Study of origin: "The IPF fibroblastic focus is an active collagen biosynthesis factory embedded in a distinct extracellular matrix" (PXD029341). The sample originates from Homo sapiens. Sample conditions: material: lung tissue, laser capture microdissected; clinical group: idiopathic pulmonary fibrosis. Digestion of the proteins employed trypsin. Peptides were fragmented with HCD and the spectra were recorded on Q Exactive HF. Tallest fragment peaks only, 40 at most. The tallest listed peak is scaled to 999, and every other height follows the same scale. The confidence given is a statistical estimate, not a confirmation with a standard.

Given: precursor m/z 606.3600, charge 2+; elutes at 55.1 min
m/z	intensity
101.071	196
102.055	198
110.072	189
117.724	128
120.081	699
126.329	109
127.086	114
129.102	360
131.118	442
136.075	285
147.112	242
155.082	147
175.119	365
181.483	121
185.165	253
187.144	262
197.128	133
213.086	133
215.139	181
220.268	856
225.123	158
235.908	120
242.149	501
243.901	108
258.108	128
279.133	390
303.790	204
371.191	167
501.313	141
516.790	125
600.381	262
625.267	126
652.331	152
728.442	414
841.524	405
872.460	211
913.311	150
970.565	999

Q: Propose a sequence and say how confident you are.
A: LQELQVNLVR 99%

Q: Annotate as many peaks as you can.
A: 101.07 is imm. Q, 102.06 is imm. E, 175.12 is y(1), 225.12 is b(2)-NH3, 242.15 is b(2), 371.19 is b(3), 501.31 is y(4), 600.38 is y(5), 728.44 is y(6), 841.52 is y(7), 970.57 is y(8)